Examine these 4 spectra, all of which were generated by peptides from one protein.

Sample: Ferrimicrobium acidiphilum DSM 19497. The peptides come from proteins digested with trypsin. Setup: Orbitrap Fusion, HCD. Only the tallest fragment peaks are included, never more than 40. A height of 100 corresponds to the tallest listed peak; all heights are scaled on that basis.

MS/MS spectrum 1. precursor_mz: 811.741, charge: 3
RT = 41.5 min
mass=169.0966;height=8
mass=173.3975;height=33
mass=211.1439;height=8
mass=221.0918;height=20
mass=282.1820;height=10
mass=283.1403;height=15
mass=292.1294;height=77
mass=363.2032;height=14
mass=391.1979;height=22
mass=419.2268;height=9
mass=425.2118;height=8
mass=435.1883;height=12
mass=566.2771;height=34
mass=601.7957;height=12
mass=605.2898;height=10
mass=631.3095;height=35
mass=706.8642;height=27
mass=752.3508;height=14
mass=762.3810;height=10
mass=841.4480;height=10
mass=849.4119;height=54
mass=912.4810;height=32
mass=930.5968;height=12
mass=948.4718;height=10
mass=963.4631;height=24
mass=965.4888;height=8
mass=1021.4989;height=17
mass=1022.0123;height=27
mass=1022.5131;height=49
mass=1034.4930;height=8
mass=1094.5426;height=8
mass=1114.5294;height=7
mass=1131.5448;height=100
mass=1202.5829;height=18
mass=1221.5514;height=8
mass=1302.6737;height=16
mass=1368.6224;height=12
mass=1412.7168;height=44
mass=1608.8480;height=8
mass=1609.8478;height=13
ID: GYAVPSYSPVPLAPANPFADANSK - confident
Assigned peaks:
mass=169.0966;height=8 "int. AP"
mass=173.3975;height=33 "?"
mass=211.1439;height=8 "int. PL"
mass=221.0918;height=20 "b2"
mass=282.1820;height=10 "int. PLA"
mass=283.1403;height=15 "int. PAN"
mass=292.1294;height=77 "b3"
mass=363.2032;height=14 "a4"
mass=391.1979;height=22 "b4"
mass=419.2268;height=9 "y4"
mass=425.2118;height=8 "y8++"
mass=435.1883;height=12 "int. PSYS"
mass=566.2771;height=34 "y11++"
mass=601.7957;height=12 "y12++"
mass=605.2898;height=10 "y6"
mass=631.3095;height=35 "int. PSYSPV"
mass=706.8642;height=27 "y14++"
mass=752.3508;height=14 "y7"
mass=762.3810;height=10 "?"
mass=841.4480;height=10 "?"
mass=849.4119;height=54 "y8"
mass=912.4810;height=32 "?"
mass=930.5968;height=12 "?"
mass=948.4718;height=10 "?"
mass=963.4631;height=24 "y9"
mass=965.4888;height=8 "?"
mass=1021.4989;height=17 "b10"
mass=1022.0123;height=27 "y20++"
mass=1022.5131;height=49 "y20++ iso1"
mass=1034.4930;height=8 "y10"
mass=1094.5426;height=8 "?"
mass=1114.5294;height=7 "y11-NH3"
mass=1131.5448;height=100 "y11"
mass=1202.5829;height=18 "y12"
mass=1221.5514;height=8 "?"
mass=1302.6737;height=16 "b13"
mass=1368.6224;height=12 "?"
mass=1412.7168;height=44 "y14"
mass=1608.8480;height=8 "y16"
mass=1609.8478;height=13 "y16 iso1"

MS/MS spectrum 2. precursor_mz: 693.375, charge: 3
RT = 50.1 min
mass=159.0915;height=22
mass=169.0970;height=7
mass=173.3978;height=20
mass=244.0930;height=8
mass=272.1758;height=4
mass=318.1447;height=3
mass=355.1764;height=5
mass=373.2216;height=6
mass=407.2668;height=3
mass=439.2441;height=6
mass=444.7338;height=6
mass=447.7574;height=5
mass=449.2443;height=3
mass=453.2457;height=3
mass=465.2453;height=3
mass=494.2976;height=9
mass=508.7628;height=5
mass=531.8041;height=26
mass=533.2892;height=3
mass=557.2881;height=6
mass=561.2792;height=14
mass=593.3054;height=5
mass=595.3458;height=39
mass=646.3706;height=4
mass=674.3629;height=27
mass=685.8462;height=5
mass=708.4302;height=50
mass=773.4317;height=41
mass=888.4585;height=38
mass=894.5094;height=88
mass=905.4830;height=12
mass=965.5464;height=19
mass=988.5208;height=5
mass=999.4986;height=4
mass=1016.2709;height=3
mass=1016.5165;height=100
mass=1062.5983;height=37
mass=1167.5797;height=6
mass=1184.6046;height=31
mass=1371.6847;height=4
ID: (-17.03)-QALQHLVDQPAWITSFLK - confident
Assigned peaks:
mass=159.0915;height=22 "imm W"
mass=169.0970;height=7 "int. PA"
mass=173.3978;height=20 "?"
mass=244.0930;height=8 "int. DQ"
mass=272.1758;height=4 "?"
mass=318.1447;height=3 "?"
mass=355.1764;height=5 "int. PAW"
mass=373.2216;height=6 "?"
mass=407.2668;height=3 "y3"
mass=439.2441;height=6 "y7-NH3++"
mass=444.7338;height=6 "b8++"
mass=447.7574;height=5 "y7++"
mass=449.2443;height=3 "?"
mass=453.2457;height=3 "?"
mass=465.2453;height=3 "int. HLVD"
mass=494.2976;height=9 "y4"
mass=508.7628;height=5 "b9++"
mass=531.8041;height=26 "y9++"
mass=533.2892;height=3 "?"
mass=557.2881;height=6 "b10++"
mass=561.2792;height=14 "b5"
mass=593.3054;height=5 "?"
mass=595.3458;height=39 "y5"
mass=646.3706;height=4 "a6"
mass=674.3629;height=27 "b6"
mass=685.8462;height=5 "b12++"
mass=708.4302;height=50 "y6"
mass=773.4317;height=41 "b7"
mass=888.4585;height=38 "b8"
mass=894.5094;height=88 "y7"
mass=905.4830;height=12 "?"
mass=965.5464;height=19 "y8"
mass=988.5208;height=5 "a9"
mass=999.4986;height=4 "b9-NH3"
mass=1016.2709;height=3 "?"
mass=1016.5165;height=100 "b9"
mass=1062.5983;height=37 "y9"
mass=1167.5797;height=6 "b11-NH3"
mass=1184.6046;height=31 "b11"
mass=1371.6847;height=4 "?"

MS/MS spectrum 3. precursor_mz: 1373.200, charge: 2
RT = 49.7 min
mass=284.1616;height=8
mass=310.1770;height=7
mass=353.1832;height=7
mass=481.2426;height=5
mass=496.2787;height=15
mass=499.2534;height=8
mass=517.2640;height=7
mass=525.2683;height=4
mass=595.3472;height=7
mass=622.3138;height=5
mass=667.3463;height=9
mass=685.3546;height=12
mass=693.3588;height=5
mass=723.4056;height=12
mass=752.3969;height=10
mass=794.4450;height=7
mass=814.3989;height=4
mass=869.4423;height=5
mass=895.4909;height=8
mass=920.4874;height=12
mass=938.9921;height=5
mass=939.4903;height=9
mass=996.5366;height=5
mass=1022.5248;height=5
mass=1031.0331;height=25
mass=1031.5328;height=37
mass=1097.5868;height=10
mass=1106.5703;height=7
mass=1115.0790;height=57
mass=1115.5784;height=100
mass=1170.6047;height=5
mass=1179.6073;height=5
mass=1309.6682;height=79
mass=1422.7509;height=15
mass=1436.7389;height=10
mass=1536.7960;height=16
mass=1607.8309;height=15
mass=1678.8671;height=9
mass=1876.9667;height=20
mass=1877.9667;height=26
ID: TSLSQPAPSPTAANLPDTTTAGAVSVYK - confident
Assigned peaks:
mass=284.1616;height=8 "b3-H2O"
mass=310.1770;height=7 "y2"
mass=353.1832;height=7 "int. PAPS"
mass=481.2426;height=5 "?"
mass=496.2787;height=15 "y4"
mass=499.2534;height=8 "b5-H2O"
mass=517.2640;height=7 "b5"
mass=525.2683;height=4 "int. PSPTAA"
mass=595.3472;height=7 "y5"
mass=622.3138;height=5 "?"
mass=667.3463;height=9 "b7-H2O"
mass=685.3546;height=12 "b7"
mass=693.3588;height=5 "?"
mass=723.4056;height=12 "y7"
mass=752.3969;height=10 "?"
mass=794.4450;height=7 "y8"
mass=814.3989;height=4 "?"
mass=869.4423;height=5 "b9"
mass=895.4909;height=8 "y9"
mass=920.4874;height=12 "?"
mass=938.9921;height=5 "y19++"
mass=939.4903;height=9 "y19++ iso1"
mass=996.5366;height=5 "y10"
mass=1022.5248;height=5 "y21-NH3++"
mass=1031.0331;height=25 "y21++"
mass=1031.5328;height=37 "y21++ iso1"
mass=1097.5868;height=10 "y11"
mass=1106.5703;height=7 "y23-NH3++"
mass=1115.0790;height=57 "y23++"
mass=1115.5784;height=100 "y23++ iso1"
mass=1170.6047;height=5 "?"
mass=1179.6073;height=5 "?"
mass=1309.6682;height=79 "y13"
mass=1422.7509;height=15 "y14"
mass=1436.7389;height=10 "b15"
mass=1536.7960;height=16 "y15"
mass=1607.8309;height=15 "y16"
mass=1678.8671;height=9 "y17"
mass=1876.9667;height=20 "y19"
mass=1877.9667;height=26 "y19 iso1"

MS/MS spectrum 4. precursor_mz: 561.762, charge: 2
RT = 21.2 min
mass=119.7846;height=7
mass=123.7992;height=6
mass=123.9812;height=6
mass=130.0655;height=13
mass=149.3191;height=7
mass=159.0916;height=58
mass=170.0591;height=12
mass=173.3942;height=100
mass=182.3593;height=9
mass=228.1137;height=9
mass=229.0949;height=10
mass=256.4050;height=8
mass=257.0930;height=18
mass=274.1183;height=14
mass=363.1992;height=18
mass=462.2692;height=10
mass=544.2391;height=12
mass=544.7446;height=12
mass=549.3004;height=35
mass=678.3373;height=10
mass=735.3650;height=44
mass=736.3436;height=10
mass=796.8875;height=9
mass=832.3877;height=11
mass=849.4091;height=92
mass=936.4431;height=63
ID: WSNGESVTSR - confident
Assigned peaks:
mass=119.7846;height=7 "?"
mass=123.7992;height=6 "?"
mass=123.9812;height=6 "?"
mass=130.0655;height=13 "?"
mass=149.3191;height=7 "?"
mass=159.0916;height=58 "imm W"
mass=170.0591;height=12 "?"
mass=173.3942;height=100 "?"
mass=182.3593;height=9 "?"
mass=228.1137;height=9 "?"
mass=229.0949;height=10 "?"
mass=256.4050;height=8 "?"
mass=257.0930;height=18 "?"
mass=274.1183;height=14 "b2"
mass=363.1992;height=18 "y3"
mass=462.2692;height=10 "y4"
mass=544.2391;height=12 "?"
mass=544.7446;height=12 "?"
mass=549.3004;height=35 "y5"
mass=678.3373;height=10 "y6"
mass=735.3650;height=44 "y7"
mass=736.3436;height=10 "?"
mass=796.8875;height=9 "?"
mass=832.3877;height=11 "y8-NH3"
mass=849.4091;height=92 "y8"
mass=936.4431;height=63 "y9"

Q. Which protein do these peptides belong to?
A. Periplasmic oligopeptide-binding protein (oppA, A0A0D8FXN5).

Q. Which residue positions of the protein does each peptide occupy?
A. WSNGESVTSR (136-145), TSLSQPAPSPTAANLPDTTTAGAVSVYK (215-242), QALQHLVDQPAWITSFLK (373-390), GYAVPSYSPVPLAPANPFADANSK (391-414).

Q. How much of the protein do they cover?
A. The protein has 626 residues and they cover 80 of them (13%).